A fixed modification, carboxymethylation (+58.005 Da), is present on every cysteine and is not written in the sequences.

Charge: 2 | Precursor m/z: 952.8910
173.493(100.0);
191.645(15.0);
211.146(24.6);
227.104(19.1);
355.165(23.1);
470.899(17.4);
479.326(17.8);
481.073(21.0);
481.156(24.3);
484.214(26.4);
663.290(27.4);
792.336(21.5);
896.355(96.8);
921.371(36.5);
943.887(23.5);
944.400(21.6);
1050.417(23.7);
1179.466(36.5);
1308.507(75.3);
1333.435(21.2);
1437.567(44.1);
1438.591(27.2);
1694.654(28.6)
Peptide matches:
  LPEQEEEEEEEEEEK: 0.99
Modified residues: none
Calculated mass: 1903.7695 Da
Matched intensity: 65%
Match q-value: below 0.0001
Protein match: Protein phosphatase 1F (Ppm1f, Q8CGA0)
Residues: 97-111
Observed mass: 1903.767 Da
Order not shown by the fragments: E3-Q4, E11-K15
Annotation:
173.493(100.0) "none";
191.645(15.0) "none";
211.146(24.6) "b(2)";
227.104(19.1) "internal PE";
355.165(23.1) "internal PEQ";
470.899(17.4) "none";
479.326(17.8) "none";
481.073(21.0) "none";
481.156(24.3) "none";
484.214(26.4) "none";
663.290(27.4) "y(5)";
792.336(21.5) "y(6)";
896.355(96.8) "y(14)^2";
921.371(36.5) "y(7)";
943.887(23.5) "parent-H2O^2";
944.400(21.6) "parent-NH3^2";
1050.417(23.7) "y(8)";
1179.466(36.5) "y(9)";
1308.507(75.3) "y(10)";
1333.435(21.2) "none";
1437.567(44.1) "y(11)";
1438.591(27.2) "none";
1694.654(28.6) "y(13)"

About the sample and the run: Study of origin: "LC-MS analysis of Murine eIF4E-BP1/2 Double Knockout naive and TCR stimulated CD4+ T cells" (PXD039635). Sample from Mus musculus. Sample conditions: material: CD4+ T cells. Peptides were produced with trypsin as the protease. Acquired on Orbitrap Fusion.